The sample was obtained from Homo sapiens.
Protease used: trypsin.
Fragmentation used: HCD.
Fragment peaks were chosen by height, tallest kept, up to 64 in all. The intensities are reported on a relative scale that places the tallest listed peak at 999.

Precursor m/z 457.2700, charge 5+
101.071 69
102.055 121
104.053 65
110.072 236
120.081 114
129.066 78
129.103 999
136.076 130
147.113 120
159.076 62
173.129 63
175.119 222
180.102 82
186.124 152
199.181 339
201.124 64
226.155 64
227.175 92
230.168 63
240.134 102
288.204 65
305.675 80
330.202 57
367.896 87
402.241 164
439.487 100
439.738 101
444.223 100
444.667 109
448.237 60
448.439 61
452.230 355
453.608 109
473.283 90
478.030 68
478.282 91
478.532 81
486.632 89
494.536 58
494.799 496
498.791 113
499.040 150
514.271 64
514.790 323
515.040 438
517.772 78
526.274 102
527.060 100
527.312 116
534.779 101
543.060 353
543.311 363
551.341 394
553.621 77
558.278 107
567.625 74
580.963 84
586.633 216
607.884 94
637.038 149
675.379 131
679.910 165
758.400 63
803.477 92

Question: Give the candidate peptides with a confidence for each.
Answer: LLM[Oxidation]HGKEVGSIIGKKGESVKR
Estimated confidence: 90%
Close rivals: none

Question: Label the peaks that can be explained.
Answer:
E immonium: 102.055
M immonium: 104.053
H immonium: 110.072
y1: 175.119
a2: 199.181
b2: 227.175
y9(3+): 330.202
y10(3+): 367.896
y7(2+): 402.241
y13(3+): 453.608
y14(3+): 486.632
y9(2+): 494.799
b10(2+): 534.779
y10(2+): 551.341
y11(2+): 607.884
y18(3+): 637.038
y6: 675.379
y13(2+): 679.910
y7: 803.477

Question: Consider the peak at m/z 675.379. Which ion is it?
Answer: The ion observed at m/z 675.379 is y6. It represents the last 6 residues (GESVKR), charge 1+.

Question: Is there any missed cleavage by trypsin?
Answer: Cleavage was missed after K6, K14, K15 and K20, for a total of 4.